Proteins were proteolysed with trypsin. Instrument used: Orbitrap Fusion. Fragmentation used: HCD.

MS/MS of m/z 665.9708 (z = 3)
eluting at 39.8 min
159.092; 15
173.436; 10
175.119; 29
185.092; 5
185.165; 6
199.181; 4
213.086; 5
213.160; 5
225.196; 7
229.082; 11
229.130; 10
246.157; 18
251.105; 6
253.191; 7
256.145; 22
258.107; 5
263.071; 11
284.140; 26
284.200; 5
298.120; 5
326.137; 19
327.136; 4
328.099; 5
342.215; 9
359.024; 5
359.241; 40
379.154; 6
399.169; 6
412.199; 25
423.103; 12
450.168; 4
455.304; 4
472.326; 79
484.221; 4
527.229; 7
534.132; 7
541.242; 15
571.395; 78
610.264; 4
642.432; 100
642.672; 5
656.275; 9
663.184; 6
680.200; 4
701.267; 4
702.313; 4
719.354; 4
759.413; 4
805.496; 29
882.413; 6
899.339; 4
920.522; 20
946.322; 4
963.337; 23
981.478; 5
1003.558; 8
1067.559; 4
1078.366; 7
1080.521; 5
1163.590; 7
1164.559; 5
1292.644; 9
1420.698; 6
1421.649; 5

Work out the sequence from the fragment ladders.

Precursor at m/z 665.9708 and 3+, hence neutral mass 1994.891 Da.

y-ion ladder, read starting at the C-terminus, from H2O plus a proton (19.018):
y1 175.119: +156.101 = R
y2 246.157: +71.038 = A
y3 359.241: +113.084 = L/I
y4 472.326: +113.085 = L/I
y5 571.395: +99.069 = V
y6 642.432: +71.037 = A
y7 805.496: +163.064 = Y
y8 920.522: +115.026 = D
y9 1067.559: +147.037 = M(+15.99)
Step from the final y ion to the whole peptide (MH+): 928.34 = a gap, left open

b ions read from the N-terminal end; the starting point is a proton (1.007):
b2 229.082: +228.075 = tentatively M + P, or N + N, order unknown
b3 326.137: +97.055 = P

b 326.137 plus y 1067.559 differs from the neutral mass plus two protons by 603.21 = a gap, left open

These singly charged ions give only part of the sequence: [228.075 Da]P[603.21 Da]M(ox)DYAVLLAR. L stands for leucine or isoleucine, which have the same mass.

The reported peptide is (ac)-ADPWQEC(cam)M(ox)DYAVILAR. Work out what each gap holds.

228.075 = (ac)-AD (calculated 228.075)
603.21 = WQEC(cam) (calculated 603.211)
The whole peptide comes to 1994.887 Da, against 1994.891 measured.

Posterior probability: 99%
Fragment annotation:
y1	175.119
y2	246.157
y3	359.241
y4	472.326
y5	571.395
y6	642.432
y7	805.496
y8	920.522
y9	1067.559
b2	229.082
b3	326.137
y2-NH3	229.130
y3-NH3	342.215
y4-NH3	455.304
y9-CH4SO	1003.558
y10-CH4SO	1163.590
y12-CH4SO	1420.698
internal DP-CO	185.092
internal VI-CO	185.165
internal DP	213.086
internal VI	213.160
internal PW-CO	256.145
internal QE	258.107
internal M(ox)D	263.071
internal PW	284.140
internal AVI	284.200
internal DPW	399.169
internal PWQ	412.199
internal C(cam)M(ox)D	423.103
internal DPWQ	527.229
internal PWQE	541.242
Imm-W	159.092